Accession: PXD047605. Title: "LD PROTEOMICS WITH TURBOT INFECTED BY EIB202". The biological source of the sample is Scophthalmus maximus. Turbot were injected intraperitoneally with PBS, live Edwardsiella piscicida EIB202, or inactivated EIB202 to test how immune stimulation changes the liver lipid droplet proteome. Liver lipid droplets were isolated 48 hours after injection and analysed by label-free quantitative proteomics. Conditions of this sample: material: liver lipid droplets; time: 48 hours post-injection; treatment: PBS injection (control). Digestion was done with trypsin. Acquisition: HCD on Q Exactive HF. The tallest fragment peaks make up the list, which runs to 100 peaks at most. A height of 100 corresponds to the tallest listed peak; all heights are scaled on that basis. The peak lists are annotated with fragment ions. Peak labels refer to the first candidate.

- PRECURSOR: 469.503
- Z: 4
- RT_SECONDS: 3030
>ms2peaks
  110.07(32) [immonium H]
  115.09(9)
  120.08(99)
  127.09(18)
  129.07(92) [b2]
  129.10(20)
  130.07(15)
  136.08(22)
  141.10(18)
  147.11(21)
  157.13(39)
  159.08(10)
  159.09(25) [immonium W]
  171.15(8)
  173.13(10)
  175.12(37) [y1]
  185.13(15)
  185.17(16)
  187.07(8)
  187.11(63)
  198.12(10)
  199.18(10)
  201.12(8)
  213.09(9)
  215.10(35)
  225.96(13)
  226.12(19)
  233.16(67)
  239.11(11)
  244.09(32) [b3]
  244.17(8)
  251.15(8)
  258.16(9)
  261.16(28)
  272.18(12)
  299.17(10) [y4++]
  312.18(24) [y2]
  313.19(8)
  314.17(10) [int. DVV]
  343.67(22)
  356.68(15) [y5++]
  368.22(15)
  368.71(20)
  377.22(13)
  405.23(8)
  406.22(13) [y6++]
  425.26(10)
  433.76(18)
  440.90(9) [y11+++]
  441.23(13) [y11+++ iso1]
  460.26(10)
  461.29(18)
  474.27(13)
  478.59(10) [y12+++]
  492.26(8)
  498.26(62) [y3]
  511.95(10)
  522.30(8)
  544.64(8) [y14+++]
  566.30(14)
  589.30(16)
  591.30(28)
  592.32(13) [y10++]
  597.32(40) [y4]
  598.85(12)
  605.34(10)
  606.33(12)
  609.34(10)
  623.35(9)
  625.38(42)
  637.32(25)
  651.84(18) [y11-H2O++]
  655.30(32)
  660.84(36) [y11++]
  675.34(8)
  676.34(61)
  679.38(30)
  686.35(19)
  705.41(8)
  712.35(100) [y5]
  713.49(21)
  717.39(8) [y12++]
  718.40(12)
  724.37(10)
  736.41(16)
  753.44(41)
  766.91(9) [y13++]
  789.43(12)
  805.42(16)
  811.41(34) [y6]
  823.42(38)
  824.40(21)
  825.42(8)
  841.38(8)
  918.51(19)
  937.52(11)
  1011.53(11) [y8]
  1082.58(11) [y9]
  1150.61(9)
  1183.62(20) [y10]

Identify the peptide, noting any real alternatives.
GADVVIHTASLVDVWHR (near certain)

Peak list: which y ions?
y1, y2, y3, y4, y5, y6, y8, y9, y10, y11, y12, y13 and y14.

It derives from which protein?
3-beta hydroxysteroid dehydrogenase/isomerase domain-containing protein (F2P81_015307, A0A6A4SIE5), residues 105 to 121 (other genes whose proteins hold it: 2).

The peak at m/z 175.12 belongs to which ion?
m/z: 175.12 | Ion: y1 | Description: the last residue (R), charge 1+